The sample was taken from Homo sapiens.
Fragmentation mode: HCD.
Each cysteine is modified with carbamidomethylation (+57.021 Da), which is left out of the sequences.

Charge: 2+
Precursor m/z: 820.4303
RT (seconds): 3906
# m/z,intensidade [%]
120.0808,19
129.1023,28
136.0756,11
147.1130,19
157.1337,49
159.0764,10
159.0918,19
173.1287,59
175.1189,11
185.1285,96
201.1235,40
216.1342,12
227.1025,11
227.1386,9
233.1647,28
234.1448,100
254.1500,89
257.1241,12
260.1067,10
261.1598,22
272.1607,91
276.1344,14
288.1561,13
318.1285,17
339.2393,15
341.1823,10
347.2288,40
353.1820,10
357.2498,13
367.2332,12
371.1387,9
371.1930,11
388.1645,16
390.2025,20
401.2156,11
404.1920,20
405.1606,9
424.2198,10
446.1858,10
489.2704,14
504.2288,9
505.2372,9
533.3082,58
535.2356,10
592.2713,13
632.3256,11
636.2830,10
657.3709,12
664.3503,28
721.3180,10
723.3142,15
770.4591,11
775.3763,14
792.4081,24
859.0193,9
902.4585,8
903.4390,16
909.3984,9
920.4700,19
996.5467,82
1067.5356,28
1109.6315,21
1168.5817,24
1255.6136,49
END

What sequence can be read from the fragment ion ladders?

Taking the precursor at m/z 820.4303 with its charge of 2+, we get a neutral mass of 1638.846 Da.

Series: y; read from: C-terminus; start: water plus a proton (19.018):
y1 147.1130: +128.0952 = K
y2 234.1448: +87.0318 = S
y3 347.2288: +113.0840 = L/I
y4 533.3082: +186.0794 = W
y5 664.3503: +131.0421 = M
y6 792.4081: +128.0578 = Q
y7 920.4700: +128.0619 = Q
y8 1067.5356: +147.0656 = F
y9 1168.5817: +101.0461 = T
y10 1255.6136: +87.0319 = S
Subtract the last y ion from the whole peptide (MH+): 384.24 = a stretch of undetermined residues

The b series goes from the N-terminus, and its starting value is a proton (1.007):
b2 185.1285: +184.1212 = a gap that may be A + L/I (this step gives no order)
b3 272.1607: +87.0322 = S

Joining the ladders at b 272.1607 and y 1255.6136: 113.09 = L/I

Reading, N- to C-terminus: [184.1212]SLSTFQQMWLSK (unresolved stretches are given as masses). L = Leu or Ile.

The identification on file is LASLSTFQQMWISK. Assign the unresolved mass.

LA accounts for the 184.1212 gap (calc. 184.121).
The whole peptide comes to 1638.844 Da, against 1638.846 measured.

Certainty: near certain, 99%
Assignments: y2 = 234.1448; b2 = 185.1285; b3 = 272.1607; b3-H2O = 254.1500; internal SL-CO = 173.1287; y4 = 533.3082; a2 = 157.1337; y10 = 1255.6136; internal SL = 201.1235; y3 = 347.2288; y1-H2O = 129.1023; y5 = 664.3503; y8 = 1067.5356; y6 = 792.4081; y9 = 1168.5817; internal FQQ = 404.1920; y1 = 147.1130; immonium W = 159.0918; immonium F = 120.0808; y7 = 920.4700; internal MW = 318.1285; y7-NH3 = 903.4390; internal QQM = 388.1645; internal FQ = 276.1344; y6-NH3 = 775.3763; internal SLS = 288.1561; internal QQ = 257.1241; b4-H2O = 367.2332; y2-H2O = 216.1342; internal FQQM = 535.2356; internal AS = 159.0764; internal QM = 260.1067; internal QMW = 446.1858; internal TFQQ = 505.2372; y7-H2O = 902.4585